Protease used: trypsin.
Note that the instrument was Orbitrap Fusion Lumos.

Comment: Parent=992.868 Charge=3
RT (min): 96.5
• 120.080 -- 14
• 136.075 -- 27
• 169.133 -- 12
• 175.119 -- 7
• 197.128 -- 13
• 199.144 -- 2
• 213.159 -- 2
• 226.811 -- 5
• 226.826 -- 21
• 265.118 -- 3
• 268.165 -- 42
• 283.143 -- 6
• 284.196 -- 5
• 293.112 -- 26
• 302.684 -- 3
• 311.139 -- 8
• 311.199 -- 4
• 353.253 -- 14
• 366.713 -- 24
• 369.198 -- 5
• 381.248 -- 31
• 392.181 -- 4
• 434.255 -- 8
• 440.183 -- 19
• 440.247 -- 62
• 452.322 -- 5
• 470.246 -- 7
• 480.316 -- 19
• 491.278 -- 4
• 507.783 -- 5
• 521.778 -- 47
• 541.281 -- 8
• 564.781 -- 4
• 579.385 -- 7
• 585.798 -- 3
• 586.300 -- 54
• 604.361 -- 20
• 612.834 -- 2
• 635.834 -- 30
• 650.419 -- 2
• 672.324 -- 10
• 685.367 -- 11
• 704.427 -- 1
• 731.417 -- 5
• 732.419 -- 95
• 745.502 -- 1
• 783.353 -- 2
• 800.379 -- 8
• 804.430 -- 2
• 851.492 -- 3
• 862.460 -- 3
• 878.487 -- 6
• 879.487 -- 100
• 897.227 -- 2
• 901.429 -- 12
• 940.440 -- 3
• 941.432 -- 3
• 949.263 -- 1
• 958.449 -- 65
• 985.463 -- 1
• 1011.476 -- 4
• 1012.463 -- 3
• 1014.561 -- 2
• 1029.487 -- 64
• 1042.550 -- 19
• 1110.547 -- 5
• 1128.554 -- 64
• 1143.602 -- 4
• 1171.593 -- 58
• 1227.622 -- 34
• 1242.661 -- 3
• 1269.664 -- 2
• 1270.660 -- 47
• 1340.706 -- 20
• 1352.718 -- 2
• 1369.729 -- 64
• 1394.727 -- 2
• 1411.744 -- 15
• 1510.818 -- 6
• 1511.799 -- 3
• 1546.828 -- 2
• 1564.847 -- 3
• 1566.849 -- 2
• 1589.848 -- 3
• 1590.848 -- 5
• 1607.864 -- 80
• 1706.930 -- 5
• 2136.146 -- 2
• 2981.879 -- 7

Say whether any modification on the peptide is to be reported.
Yes, the peptide carries a TMTpro tag on the N-terminus.

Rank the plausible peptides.
  (+304.21)-EGLQFYEVVPVALVVAGTQMATGHR (prob. 99%)

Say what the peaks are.
120.08 [immonium F], 136.08 [immonium Y], 169.13 [internal VP-CO], 175.12 [y1], 197.13 [internal VP], 199.14 [internal VV], 213.16 [internal LV], 265.12 [internal YE-CO], 268.17 [internal PVA], 283.14 [internal FY-CO], 284.20 [internal VAL], 293.11 [internal YE], 311.14 [internal FY], 369.20 [y3], 381.25 [internal PVAL], 392.18 [y7-NH3^2], 434.26 [b1], 440.18 [internal FYE], 470.25 [y4], 480.32 [internal PVALV], 491.28 [b2], 541.28 [y5], 564.78 [y11^2], 579.39 [internal PVALVV], 604.36 [b3], 672.32 [y6], 704.43 [a4], 732.42 [b4], 783.35 [y7-NH3], 800.38 [y7], 804.43 [y16^2], 851.49 [a5], 862.46 [b5-NH3], 879.49 [b5], 901.43 [y8], 940.44 [y9-H2O], 941.43 [y9-NH3], 958.45 [y9], 1011.48 [y10-H2O], 1012.46 [y10-NH3], 1014.56 [a6], 1029.49 [y10], 1042.55 [b6], 1110.55 [y11-H2O], 1128.55 [y11], 1143.60 [a7], 1171.59 [b7], 1227.62 [y12], 1242.66 [a8], 1270.66 [b8], 1340.71 [y13], 1369.73 [b9], 1394.73 [y14-NH3], 1411.74 [y14], 1510.82 [y15], 1589.85 [y16-H2O], 1590.85 [y16-NH3], 1607.86 [y16], 1706.93 [y17]